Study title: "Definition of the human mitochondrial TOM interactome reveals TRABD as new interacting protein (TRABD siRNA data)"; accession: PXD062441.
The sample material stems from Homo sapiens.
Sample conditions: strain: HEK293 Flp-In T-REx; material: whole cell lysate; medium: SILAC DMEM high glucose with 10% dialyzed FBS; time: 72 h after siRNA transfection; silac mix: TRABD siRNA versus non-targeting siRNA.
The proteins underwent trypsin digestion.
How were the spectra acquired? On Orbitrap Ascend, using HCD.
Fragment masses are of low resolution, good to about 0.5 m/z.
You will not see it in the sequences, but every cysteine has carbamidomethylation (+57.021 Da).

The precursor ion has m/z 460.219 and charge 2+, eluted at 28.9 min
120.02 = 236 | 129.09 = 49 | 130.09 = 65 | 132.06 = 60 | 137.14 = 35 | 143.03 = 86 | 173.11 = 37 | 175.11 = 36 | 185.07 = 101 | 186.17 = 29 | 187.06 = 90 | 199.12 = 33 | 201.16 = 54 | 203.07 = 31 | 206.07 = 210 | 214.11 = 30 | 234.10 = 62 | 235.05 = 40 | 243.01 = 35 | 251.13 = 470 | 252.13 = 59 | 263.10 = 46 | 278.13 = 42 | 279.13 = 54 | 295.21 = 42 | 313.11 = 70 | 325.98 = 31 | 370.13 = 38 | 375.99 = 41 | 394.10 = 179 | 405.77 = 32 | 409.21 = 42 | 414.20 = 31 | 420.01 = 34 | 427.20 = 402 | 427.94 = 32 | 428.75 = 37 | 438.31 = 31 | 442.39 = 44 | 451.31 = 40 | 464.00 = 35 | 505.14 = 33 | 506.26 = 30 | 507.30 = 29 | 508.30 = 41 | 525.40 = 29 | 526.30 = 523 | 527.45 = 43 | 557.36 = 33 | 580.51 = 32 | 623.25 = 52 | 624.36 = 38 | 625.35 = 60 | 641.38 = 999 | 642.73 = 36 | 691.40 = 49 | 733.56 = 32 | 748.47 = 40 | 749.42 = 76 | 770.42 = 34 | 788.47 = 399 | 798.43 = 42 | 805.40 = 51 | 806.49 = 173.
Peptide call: MFDVGGQR(+10.01)
Probability correct: 99%
Mods: a heavy SILAC label on R8; Molecular formula: C32[13C]6H60N8[15N]4O12S; Explained intensity: 60%; Backbone bonds with an ion: 7 of 7; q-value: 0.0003; Order not shown by the fragments: none
Annotation: 185.07 y1 | 313.11 y2 | 370.13 y3 | 427.20 y4 | 526.30 y5 | 641.38 y6 | 788.47 y7 | 279.13 b2 | 394.10 b3 | 295.21 y2-H2O | 770.42 y7-H2O | 251.13 a2 | 120.02 imm F | 527.45 y5 isotope